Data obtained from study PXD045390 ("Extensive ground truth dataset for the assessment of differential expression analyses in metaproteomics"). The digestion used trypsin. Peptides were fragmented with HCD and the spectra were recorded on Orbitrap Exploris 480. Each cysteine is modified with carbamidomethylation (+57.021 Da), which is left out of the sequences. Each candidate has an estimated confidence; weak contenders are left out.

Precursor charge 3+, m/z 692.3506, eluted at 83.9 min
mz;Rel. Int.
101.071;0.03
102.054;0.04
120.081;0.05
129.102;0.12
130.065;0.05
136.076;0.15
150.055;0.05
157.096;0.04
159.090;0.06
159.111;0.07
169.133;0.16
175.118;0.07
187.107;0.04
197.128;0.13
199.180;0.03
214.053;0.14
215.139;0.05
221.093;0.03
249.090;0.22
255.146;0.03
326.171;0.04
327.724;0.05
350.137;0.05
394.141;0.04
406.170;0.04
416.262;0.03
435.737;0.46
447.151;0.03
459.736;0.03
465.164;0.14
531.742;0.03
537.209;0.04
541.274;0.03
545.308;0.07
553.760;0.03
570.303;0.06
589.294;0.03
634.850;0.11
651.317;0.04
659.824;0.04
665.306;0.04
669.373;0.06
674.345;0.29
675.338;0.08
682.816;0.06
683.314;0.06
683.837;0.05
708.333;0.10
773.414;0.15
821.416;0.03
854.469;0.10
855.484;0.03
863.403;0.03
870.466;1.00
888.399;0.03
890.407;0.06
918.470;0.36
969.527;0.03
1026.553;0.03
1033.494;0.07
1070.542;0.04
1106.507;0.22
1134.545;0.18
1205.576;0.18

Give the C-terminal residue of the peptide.
R (arginine).

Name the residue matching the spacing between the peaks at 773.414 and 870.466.
The peaks are 97.052 apart, matching proline (P) with residue mass 97.053.

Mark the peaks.
y1 175.12; y3 416.26; y4 545.31; y5 674.35; y6 773.41; y7 870.47; y7^2 435.74; y8 969.53; y9 1026.55; b2 221.09; b4 406.17; b5 537.21; b6 665.31; b8 863.40; b10 1106.51; b10^2 553.76; b11 1205.58; int(GV-CO) 129.10; int(GV) 157.10; int(VP-CO) 169.13; int(VP) 197.13; int(PVE) 326.17; int(PTWGV) 541.27; Imm-Q 101.07; Imm-E 102.05; Imm-Y 136.08; Imm-W 159.09

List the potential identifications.
YGGQMKPTWGVPVEEIQR (firm, 99%)
Likely interfering peptide: TM[+15.9949]TDPLGDM[+15.9949]LTR, charge 2, m/z 691.82; its peaks: b2 249.09; b3 350.14; b4 465.16; y6 708.33; y7 821.42; y8 918.47; y9 1033.49; y10 1134.55